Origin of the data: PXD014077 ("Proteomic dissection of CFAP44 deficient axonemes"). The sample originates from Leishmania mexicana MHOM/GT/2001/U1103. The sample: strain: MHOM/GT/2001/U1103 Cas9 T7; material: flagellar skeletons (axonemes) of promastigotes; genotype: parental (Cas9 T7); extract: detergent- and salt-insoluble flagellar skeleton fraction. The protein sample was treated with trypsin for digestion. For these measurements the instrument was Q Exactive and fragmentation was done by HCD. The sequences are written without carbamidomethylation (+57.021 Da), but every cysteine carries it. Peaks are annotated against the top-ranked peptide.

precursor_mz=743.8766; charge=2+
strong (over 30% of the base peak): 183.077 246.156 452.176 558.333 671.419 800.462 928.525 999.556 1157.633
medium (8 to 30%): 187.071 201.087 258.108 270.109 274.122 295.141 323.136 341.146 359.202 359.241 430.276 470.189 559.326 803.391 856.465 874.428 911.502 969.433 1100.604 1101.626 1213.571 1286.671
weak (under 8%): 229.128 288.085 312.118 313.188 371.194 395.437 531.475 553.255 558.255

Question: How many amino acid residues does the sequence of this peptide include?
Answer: 14 residues long.

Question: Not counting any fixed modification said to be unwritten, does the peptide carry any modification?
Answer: Nope.

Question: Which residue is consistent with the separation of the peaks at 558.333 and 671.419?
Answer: A residue mass of 113.084, that of leucine or isoleucine (L/I), matches the observed gap of 113.086.

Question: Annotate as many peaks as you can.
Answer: 246.16 is y_2 +AR, 359.24 is y_3 +I, 430.28 is y_4 +A, 558.33 is y_5 +Q, 671.42 is y_6 +I, 800.46 is y_7 +E, 928.53 is y_8 +Q, 999.56 is y_9 +A, 1100.60 is y_10 +T, 1157.63 is y_11 +G, 1286.67 is y_12 +E, 201.09 is b_2 +EA, 229.13 is y_2-NH3, 911.50 is y_8-NH3, 183.08 is b_2-H2O, 312.12 is b_3-H2O, 470.19 is b_5-H2O, 187.07 is internal EG, 258.11 is internal QE, 313.19 is internal IQA, 371.19 is internal QEI

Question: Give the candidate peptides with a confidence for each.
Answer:
  EAEGTAQEIQAIAR, probability 0.99

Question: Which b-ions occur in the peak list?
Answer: b2.

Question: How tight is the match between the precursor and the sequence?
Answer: Referenced to the computed m/z of 743.8784, the error is -2.5 ppm.

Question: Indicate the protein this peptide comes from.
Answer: Cilia- and flagella-associated protein 58 central coiled coil domain-containing protein (LMXM_03_0320, E9AJR6), residues 285 to 298.

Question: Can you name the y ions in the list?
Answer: y2, y3, y4, y5, y6, y7, y8, y9, y10, y11 and y12.